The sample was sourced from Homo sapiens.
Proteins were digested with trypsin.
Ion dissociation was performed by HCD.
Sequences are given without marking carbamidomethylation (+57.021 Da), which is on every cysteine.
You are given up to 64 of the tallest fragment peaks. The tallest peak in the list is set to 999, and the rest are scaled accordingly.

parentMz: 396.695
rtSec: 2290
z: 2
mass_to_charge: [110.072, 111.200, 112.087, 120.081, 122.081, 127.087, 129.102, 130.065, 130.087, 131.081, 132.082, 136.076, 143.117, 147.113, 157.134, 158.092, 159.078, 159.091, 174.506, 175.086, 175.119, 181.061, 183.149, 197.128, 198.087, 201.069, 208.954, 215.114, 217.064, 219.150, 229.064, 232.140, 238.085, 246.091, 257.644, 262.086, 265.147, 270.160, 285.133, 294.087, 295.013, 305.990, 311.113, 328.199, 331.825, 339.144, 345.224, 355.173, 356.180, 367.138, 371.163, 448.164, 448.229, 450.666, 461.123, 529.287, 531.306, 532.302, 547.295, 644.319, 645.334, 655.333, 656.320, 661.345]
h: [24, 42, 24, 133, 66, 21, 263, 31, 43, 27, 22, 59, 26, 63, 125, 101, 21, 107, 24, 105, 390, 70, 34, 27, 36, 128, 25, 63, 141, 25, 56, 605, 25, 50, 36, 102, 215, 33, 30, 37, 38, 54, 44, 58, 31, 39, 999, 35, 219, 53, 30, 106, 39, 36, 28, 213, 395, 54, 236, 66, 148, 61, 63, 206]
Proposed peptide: MNW(+15.99)LGR
Assignment confidence: about even
Also possible: M(+15.99)NWLGR - less likely
Positional isomers that this scan does not fully resolve.
Protein match: Ras-related protein Rab-40A (RAB40A, Q8WXH6) | Taxon: Homo sapiens
Fragment annotation for the leading candidate:
112.087,imm R-NH3
158.092,y1-NH3+
159.091,imm W
175.119,y1+
215.114,y2-NH3+
229.064,b2-NH3+
232.140,y2+
246.091,b2+
328.199,y3-NH3+
345.224,y3+
448.164,b3+
529.287,y4-H2O+
547.295,y4+
644.319,y5-NH3+
661.345,y5+